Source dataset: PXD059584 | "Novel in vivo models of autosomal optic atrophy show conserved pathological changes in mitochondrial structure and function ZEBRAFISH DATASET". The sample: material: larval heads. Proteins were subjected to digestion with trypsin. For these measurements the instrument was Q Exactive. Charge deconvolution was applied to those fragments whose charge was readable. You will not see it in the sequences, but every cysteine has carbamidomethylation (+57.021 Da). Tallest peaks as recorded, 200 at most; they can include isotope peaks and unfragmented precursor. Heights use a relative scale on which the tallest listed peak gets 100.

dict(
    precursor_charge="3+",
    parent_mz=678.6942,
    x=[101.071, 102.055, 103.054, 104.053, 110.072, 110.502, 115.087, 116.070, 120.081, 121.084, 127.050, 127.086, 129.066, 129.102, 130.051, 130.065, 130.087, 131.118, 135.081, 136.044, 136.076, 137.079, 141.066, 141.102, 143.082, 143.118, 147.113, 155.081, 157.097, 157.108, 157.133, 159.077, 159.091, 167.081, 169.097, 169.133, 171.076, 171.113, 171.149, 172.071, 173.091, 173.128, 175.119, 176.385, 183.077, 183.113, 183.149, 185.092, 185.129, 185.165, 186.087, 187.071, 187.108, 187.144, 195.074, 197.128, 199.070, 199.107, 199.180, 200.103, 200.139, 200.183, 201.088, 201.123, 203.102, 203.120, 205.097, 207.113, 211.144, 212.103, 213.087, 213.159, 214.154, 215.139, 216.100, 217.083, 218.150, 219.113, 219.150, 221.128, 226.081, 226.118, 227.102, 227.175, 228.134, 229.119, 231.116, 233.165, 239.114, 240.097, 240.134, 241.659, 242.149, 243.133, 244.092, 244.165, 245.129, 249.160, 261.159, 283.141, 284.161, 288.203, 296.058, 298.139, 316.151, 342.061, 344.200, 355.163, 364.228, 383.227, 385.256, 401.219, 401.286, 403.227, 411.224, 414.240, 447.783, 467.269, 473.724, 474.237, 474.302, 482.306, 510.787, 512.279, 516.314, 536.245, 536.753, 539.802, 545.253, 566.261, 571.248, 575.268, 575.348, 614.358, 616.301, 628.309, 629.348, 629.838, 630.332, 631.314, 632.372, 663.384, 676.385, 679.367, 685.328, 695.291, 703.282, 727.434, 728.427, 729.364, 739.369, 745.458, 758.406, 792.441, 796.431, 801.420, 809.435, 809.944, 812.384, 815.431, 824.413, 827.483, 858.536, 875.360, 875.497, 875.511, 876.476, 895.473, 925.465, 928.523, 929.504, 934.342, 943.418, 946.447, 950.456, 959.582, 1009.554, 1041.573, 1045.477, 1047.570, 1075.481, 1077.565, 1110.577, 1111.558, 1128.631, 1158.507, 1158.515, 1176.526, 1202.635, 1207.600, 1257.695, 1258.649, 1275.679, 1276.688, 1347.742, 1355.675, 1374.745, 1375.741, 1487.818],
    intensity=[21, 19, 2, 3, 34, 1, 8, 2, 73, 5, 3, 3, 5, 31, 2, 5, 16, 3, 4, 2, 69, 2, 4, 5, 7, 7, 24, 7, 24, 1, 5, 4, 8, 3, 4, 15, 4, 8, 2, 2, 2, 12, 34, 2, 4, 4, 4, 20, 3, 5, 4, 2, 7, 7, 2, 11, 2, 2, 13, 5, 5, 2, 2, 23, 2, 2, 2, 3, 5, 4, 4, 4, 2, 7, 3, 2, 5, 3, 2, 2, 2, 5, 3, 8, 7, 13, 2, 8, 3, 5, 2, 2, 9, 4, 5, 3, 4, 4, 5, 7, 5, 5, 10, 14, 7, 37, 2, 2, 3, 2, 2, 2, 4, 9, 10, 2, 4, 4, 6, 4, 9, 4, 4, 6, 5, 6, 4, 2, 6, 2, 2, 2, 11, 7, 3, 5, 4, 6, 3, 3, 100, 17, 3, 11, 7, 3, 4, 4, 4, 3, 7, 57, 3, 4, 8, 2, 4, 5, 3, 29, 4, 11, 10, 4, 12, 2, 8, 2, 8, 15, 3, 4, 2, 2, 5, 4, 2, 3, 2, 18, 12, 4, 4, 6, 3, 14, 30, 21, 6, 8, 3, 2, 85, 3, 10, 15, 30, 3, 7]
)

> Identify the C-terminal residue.
Residue: arginine (R).

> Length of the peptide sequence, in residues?
It contains 18 residues.

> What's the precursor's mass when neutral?
Computed: 2033.061 Da. Method: (m/z − 1.00728) × 3.

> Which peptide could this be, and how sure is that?
#1 SPVYTHFNETLLGTSVIR (confidence 99%)

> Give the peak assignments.
y(1) (175.12), y(2) (288.20), y(4) (474.30), y(5) (575.35), y(6) (632.37), y(7) (745.46), y(8) (858.54), y(9) (959.58), b(2) (185.09), b(3) (284.16), b(6) (685.33), b(8) (946.45), b(8)^2+ (473.72), b(9) (1075.48), b(10) (1176.53), b(15)^2+ (824.41), y(1)-18 (157.11), y(6)-18 (614.36), y(7)-18 (727.43), y(7)-17 (728.43), y(7)-18^2+ (364.23), b(2)-18 (167.08), b(10)-18 (1158.52), a(2) (157.10), imm(E) (102.06), imm(H) (110.07), imm(F) (120.08), imm(Y) (136.08), imm(F) isotope (121.08), imm(Y) isotope (137.08)

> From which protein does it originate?
Multidrug resistance-associated protein 1 (abcc1, A0AB32TKI2), residues 1150 to 1167.